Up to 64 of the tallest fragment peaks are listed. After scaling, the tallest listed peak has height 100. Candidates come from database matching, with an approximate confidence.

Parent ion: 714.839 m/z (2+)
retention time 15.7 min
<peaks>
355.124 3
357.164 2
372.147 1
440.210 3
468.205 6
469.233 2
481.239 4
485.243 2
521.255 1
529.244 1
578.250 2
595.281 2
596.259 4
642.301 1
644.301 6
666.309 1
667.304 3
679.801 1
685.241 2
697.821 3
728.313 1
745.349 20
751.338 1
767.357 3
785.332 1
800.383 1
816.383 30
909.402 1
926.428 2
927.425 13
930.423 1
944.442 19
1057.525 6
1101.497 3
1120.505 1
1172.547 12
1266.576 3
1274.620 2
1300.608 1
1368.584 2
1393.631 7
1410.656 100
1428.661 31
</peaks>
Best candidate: QQDLQATYGNYK
How sure: confident, 99%
Theoretical neutral mass: 1427.6681 Da
Explained intensity: 56%
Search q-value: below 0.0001
Source protein: Prefoldin subunit 2 (PDIGIT_LOCUS2239, A0A9W4U6S9)
Location: 10-21
Taxon: Periconia digitata
Residues the ladder does not order: G9-K12
Identified fragments: b(3)-NH3 at 355.124 | b(3) at 372.147 | b(4)-NH3 at 468.205 | y(4) at 481.239 | b(5)-H2O at 595.281 | b(5)-NH3 at 596.259 | y(11)-NH3^2 at 642.301 | y(5) at 644.301 | b(6)-H2O at 666.309 | b(6)-NH3 at 667.304 | y(6)-NH3 at 728.313 | y(6) at 745.349 | b(7)-H2O at 767.357 | y(7) at 816.383 | y(8)-H2O at 926.428 | y(8)-NH3 at 927.425 | b(8)-H2O at 930.423 | y(8) at 944.442 | y(9) at 1057.525 | b(10)-H2O at 1101.497 | y(10) at 1172.547 | y(11) at 1300.608 | precursor at 1428.661

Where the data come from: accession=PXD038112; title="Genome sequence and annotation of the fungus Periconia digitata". Sample from Periconia digitata. Proteins were subjected to digestion with trypsin. Instrument: timsTOF Pro.